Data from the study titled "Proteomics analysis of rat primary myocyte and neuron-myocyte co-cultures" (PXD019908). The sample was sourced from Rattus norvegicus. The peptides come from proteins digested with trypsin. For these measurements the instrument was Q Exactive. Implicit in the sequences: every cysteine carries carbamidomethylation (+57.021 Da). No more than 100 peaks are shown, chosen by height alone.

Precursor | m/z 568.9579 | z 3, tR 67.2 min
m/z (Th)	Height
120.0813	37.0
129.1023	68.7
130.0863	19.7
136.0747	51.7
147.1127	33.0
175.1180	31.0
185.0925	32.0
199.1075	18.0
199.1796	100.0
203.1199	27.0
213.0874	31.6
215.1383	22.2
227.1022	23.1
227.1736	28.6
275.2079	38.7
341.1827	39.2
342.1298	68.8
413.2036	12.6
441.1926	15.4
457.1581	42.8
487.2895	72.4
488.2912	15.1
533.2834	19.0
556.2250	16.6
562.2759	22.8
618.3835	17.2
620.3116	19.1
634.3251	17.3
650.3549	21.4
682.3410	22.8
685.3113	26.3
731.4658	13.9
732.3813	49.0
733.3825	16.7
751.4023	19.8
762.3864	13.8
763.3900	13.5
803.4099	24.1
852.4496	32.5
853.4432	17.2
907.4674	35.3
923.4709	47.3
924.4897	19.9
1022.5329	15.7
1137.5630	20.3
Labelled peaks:
  147.1127 y1 +K
  275.2079 y2 +K
  487.2895 y4 +PD
  650.3549 y5 +Y
  751.4023 y6 +T
  852.4496 y7 +T
  923.4709 y8 +A
  1022.5329 y9 +V
  1137.5630 y10 +D
  682.3410 y12(2+) +PE
  227.1736 b2 +LL
  129.1023 y1-18
  130.0863 y1-17
  199.1796 a2
  185.0925 int. DP-28
  199.1075 int. PE-28
  213.0874 int. DP
  227.1022 int. PE
  341.1827 int. PDK
  342.1298 int. DPE
  457.1581 int. DPED
  136.0747 Imm-Y
  488.2912 y4+i
Leading candidate: LLDPEDVATTYPDKK
Confidence in the match: 99%
Theoretical neutral mass: 1703.8618 Da | Mass error: -5.8 ppm | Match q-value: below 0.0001 | Protein: Dystrophin (Dmd, P11530) | Location: 212-226 | Order taken from the database: P4-E5, P12-D13